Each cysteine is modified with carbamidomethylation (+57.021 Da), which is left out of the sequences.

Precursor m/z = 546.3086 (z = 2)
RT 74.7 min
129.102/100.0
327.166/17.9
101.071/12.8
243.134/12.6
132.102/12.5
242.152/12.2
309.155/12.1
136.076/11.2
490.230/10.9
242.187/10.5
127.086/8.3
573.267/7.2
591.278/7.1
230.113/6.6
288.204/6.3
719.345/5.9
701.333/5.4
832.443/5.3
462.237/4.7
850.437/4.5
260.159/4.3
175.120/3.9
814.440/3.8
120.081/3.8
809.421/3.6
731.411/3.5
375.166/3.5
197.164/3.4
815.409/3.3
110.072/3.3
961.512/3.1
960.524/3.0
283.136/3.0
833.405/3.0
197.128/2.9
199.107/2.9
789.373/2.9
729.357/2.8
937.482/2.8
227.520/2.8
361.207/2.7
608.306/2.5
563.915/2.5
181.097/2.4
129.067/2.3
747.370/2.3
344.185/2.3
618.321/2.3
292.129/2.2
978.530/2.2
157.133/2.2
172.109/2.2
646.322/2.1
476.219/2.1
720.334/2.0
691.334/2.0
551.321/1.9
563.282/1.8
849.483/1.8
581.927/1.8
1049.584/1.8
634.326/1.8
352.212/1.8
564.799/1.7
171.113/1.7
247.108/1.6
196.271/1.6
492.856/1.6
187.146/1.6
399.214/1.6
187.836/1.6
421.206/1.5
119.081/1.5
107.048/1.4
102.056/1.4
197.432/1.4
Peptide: LKPTQYTQL
Confidence: 0.98
Other contenders: none
Mods: none
Elemental formula: C50H82N12O15
Precursor error: +0.4 ppm
Share of listed intensity explained: 39%
Protein match: Small ribosomal subunit protein uS9m (MRPS9, P38120)
Location: 98-106
Taxon: Saccharomyces cerevisiae
Measured neutral mass: 1090.603 Da
Residues whose order the peaks leave open: P3-Y6
Fragment annotation: PTQ internal = 327.17, immonium Q = 101.07, y2-NH3 = 243.13, y1 = 132.10, y2-H2O = 242.15, PTQ-H2O internal = 309.16, immonium Y = 136.08, PTQY internal = 490.23, b2 = 242.19, PTQYT internal = 591.28, b7 = 832.44, y7 = 850.44, y2 = 260.16, b7-H2O = 814.44, b6 = 731.41, y8-NH3 = 961.51, b8 = 960.52, y7-NH3 = 833.41, y3 = 361.21, y3-NH3 = 344.19, y8 = 978.53, b5-NH3 = 551.32, y5-H2O = 634.33

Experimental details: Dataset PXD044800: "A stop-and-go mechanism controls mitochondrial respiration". organism=Saccharomyces cerevisiae. Sample conditions: material: mitochondria. Proteins were subjected to digestion with trypsin. The instrument in this experiment was Orbitrap Exploris 480.